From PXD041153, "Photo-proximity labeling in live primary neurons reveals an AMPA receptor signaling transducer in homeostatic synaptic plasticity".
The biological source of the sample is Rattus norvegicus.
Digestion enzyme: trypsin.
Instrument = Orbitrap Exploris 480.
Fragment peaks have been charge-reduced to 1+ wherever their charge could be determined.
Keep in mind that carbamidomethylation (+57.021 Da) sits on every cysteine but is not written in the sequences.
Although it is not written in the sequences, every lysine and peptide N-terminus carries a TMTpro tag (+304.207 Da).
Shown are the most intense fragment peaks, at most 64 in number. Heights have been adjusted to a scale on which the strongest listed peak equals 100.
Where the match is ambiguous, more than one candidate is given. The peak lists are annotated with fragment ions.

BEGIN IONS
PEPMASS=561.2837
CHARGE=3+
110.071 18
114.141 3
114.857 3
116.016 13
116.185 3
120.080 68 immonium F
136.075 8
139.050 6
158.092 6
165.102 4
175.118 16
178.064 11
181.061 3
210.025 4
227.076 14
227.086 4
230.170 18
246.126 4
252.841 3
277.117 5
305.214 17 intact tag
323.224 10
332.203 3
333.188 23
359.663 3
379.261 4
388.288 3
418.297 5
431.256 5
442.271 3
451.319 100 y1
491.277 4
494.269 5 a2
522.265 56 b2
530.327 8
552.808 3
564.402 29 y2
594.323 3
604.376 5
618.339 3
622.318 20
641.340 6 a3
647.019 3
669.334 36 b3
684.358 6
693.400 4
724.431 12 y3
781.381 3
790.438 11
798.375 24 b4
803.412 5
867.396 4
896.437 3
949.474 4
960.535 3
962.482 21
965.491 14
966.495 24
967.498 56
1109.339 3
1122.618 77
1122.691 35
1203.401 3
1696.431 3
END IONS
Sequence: GCFECCIK
Confidence in the match: firm, 98%
Competing matches: nothing close
Elemental formula: C59[13C]14H118N14[15N]4O20S3 | Theoretical neutral mass: 1680.8283 Da | Error: +0.6 ppm | Intensity explained: 40% | Cleavages seen: 6 of 7 | Residues the ladder does not order: G1-C2